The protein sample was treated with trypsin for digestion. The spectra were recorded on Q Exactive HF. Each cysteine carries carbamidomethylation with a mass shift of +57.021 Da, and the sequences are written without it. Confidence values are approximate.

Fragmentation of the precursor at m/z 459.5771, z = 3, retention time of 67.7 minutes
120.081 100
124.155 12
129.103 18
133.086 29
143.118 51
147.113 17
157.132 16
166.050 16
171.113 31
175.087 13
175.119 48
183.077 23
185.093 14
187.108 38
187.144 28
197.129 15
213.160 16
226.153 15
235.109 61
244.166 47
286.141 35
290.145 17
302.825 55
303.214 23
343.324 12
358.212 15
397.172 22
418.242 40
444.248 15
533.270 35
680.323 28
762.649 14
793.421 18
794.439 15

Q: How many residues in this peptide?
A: Residues: 12.

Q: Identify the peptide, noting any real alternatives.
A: AQGIDVLFDDRK - high, 99%

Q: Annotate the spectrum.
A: y1 147.113 | y2 303.214 | y3 418.242 | y4 533.270 | y6 793.421 | y1-H2O 129.103 | b2-NH3 183.077 | int. GID 286.141 | imm. F 120.081

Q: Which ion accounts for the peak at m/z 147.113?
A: Peak at m/z 147.113, assigned y1: the last residue (K), charge 1+.

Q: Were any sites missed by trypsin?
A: Yes: after R11 (1 in all).